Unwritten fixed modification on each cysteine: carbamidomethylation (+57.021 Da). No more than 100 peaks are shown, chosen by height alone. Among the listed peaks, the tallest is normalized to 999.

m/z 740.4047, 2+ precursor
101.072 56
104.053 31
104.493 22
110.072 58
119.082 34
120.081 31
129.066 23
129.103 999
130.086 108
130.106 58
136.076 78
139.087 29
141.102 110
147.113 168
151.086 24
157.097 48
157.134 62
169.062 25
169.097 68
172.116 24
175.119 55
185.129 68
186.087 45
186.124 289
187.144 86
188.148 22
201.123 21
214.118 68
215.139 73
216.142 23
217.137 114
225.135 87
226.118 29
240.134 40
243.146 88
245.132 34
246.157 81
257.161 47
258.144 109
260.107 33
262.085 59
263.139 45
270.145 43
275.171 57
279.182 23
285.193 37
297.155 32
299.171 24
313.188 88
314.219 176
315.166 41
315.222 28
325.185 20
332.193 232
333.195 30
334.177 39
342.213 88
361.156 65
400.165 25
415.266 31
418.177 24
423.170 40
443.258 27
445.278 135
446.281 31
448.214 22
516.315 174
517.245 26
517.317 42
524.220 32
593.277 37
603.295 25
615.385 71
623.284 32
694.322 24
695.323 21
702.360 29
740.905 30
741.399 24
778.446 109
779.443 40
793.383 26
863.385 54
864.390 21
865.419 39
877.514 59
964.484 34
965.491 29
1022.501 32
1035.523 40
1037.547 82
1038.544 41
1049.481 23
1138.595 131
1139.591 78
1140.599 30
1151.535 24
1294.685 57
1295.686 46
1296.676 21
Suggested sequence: GKGVTCVYVAIGQK
Estimated confidence: confident
Mods: only the fixed ones
Formula: C65H110N18O19S
Monoisotopic mass: 1478.7915 Da
Intensity explained: 75%
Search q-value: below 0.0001
From protein: ATP synthase subunit alpha (atpA, Q7WEM7)
Residues: 188-201
Species: Bordetella bronchiseptica
Observed mass: 1478.795 Da
Marked peaks: 147.113 = y1+, 275.171 = y2+, 332.193 = y3+, 445.278 = y4+, 516.315 = y5+, 615.385 = y6+, 778.446 = y7+, 877.514 = y8+, 1037.547 = y9+, 1138.595 = y10+, 1294.685 = y12+, 186.124 = b2+, 243.146 = b3+, 342.213 = b4+, 443.258 = b5+, 603.295 = b6+, 702.360 = b7+, 865.419 = b8+, 964.484 = b9+, 1035.523 = b10+, 129.103 = y1-H2O+, 130.086 = y1-NH3+, 257.161 = y2-H2O+, 258.144 = y2-NH3+, 315.166 = y3-NH3+, 169.097 = b2-NH3+, 225.135 = b3-H2O+, 226.118 = b3-NH3+, 325.185 = b4-NH3+, 314.219 = a4+, 415.266 = a5+, 157.097 = int GV, 157.134 = int AI-CO, 185.129 = int AI, 186.087 = int GQ, 201.123 = int VT, 260.107 = int CV, 262.085 = int TC, 263.139 = int VY, 285.193 = int KGV, 299.171 = int IGQ, 334.177 = int YVA, 361.156 = int VTC, 418.177 = int GVTC, 423.170 = int CVY, 524.220 = int TCVY, 101.072 = Q immonium, 136.076 = Y immonium, 130.106 = y1-H2O+ 13C, 315.222 = a4+ 13C, 333.195 = y3+ 13C, 446.281 = y4+ 13C, 517.317 = y5+ 13C, 779.443 = y7+ 13C, 965.491 = b9+ 13C, 1038.544 = y9+ 13C, 1139.591 = y10+ 13C, 1140.599 = y10+ 13C2, 1295.686 = y12+ 13C

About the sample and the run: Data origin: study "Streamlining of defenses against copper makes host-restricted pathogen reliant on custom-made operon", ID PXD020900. Taxon: Bordetella bronchiseptica. Experimental condition: material: cells; medium: Stainer-Scholte medium. Protein digestion was performed with trypsin. Spectrometer: Q Exactive.